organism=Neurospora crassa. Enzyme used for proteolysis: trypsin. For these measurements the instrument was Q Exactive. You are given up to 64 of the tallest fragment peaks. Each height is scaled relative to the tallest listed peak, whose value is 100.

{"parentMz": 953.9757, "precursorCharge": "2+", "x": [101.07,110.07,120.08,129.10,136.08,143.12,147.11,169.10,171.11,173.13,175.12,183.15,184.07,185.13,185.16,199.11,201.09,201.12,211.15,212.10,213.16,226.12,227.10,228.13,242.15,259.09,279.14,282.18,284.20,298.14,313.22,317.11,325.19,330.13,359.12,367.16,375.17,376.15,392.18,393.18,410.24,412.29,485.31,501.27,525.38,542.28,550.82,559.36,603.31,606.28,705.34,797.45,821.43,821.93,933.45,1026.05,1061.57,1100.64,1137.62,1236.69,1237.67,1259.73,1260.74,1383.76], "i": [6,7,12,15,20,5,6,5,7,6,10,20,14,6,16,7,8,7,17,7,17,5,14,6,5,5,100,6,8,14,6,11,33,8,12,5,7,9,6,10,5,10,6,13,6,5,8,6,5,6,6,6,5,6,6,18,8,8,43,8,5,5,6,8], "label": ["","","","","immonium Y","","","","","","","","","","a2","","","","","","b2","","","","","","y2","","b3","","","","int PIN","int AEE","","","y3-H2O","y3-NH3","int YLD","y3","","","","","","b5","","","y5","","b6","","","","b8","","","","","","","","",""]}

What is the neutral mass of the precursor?
First m/z − 1.00728, then × 2: 1905.937 Da.

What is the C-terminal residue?
The residue is tyrosine (Y).

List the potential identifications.
VLAEEYLDINGSPINPY (prob. 99%)

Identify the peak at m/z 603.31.
The ion y5 accounts for m/z 603.31: the last 5 residues (PINPY), charge 1+.

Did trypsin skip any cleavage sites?
It has none.